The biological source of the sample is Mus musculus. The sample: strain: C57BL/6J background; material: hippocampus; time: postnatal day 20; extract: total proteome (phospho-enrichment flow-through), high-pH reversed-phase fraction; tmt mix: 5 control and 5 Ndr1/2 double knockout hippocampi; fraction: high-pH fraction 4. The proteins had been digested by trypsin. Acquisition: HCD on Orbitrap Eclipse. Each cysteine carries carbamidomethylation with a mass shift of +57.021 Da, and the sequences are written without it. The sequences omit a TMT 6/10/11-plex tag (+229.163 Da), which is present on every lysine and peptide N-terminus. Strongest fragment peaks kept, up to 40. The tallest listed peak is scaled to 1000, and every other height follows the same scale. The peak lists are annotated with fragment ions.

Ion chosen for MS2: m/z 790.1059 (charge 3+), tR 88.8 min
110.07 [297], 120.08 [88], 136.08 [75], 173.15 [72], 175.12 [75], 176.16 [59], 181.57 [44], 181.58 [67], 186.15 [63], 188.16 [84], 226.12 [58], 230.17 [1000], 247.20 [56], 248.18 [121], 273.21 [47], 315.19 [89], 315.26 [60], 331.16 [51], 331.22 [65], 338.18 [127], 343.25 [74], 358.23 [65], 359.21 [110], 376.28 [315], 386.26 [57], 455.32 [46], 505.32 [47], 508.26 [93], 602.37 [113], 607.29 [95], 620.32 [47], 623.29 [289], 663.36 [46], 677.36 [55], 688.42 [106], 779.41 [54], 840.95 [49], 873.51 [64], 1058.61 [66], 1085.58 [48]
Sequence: no peptide assigned
Neutral mass: 2367.296 Da